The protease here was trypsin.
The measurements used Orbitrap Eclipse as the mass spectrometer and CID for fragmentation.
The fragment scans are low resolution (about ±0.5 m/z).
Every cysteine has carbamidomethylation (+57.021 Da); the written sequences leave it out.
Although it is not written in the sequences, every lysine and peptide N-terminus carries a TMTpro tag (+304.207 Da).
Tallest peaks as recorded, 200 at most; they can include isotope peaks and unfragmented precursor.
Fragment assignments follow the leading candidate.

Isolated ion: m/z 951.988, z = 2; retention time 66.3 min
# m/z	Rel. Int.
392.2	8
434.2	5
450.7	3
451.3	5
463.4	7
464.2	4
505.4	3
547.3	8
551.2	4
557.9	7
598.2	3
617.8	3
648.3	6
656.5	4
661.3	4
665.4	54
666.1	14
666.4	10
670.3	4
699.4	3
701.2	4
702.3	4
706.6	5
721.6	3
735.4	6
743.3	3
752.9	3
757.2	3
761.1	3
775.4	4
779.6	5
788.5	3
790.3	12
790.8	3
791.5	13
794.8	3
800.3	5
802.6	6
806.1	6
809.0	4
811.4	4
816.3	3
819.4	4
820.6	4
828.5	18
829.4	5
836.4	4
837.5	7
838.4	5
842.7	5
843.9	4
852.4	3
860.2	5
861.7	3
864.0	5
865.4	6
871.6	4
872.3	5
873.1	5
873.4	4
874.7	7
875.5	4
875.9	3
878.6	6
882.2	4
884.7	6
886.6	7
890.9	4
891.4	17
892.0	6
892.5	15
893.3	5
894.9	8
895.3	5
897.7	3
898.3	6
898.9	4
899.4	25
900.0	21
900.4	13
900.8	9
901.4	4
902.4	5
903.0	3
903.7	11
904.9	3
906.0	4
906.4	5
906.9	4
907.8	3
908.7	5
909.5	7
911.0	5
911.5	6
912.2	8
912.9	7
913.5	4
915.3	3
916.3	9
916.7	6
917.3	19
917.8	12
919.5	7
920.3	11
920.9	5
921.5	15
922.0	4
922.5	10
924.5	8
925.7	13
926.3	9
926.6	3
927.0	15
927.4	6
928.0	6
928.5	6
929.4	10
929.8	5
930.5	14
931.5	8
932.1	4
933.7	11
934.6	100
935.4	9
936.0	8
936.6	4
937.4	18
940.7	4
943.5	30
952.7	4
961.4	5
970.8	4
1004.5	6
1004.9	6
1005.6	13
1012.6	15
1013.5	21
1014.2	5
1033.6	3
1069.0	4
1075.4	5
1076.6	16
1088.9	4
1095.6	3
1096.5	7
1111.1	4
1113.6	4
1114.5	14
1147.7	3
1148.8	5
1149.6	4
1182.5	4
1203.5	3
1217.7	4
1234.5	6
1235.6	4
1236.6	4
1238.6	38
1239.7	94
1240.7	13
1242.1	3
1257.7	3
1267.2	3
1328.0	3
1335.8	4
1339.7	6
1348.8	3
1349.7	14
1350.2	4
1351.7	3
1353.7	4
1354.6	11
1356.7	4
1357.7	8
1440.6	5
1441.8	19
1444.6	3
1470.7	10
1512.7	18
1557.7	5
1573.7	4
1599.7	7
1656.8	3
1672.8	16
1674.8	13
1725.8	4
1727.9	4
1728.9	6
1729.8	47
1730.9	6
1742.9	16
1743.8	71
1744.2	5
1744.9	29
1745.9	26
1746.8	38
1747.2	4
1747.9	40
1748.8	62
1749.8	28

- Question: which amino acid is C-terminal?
  The residue is arginine (R).

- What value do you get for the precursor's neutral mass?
  1901.961 Da; that is (m/z − 1.00728) times 2.

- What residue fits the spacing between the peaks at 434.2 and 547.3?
  Between the peaks lies a gap of 113.1, matching leucine or isoleucine (L/I), for which the residue mass is 113.1.

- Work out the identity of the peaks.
  y(4) 434.2
y(5) 547.3
y(8) 790.3
y(9) 891.4
y(12) 1238.6
y(13) 1353.7
b(1) 392.2
b(2) 463.4
b(4) 665.4
b(5) 828.5
b(6) 899.4
b(7) 1012.6
b(8) 1113.6
b(11) 1356.7
b(15) 1728.9
b(8)-18 1095.6
b(10)-18 1239.7
a(12) 1441.8
b(5) M+1 829.4
b(10)-18 M+1 1240.7

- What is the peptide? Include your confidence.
  SASDYALTGSVISGDR - 99%

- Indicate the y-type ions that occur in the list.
  y4, y5, y8, y9, y12 and y13.

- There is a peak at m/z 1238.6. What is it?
  m/z: 1238.6 | Ion: y(12) | Description: the last 12 residues (YALTGSVISGDR), charge 1+

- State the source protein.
  L-glutamate gamma-semialdehyde dehydrogenase (KY5_5680, A0A291QGL3), residues 452 to 467.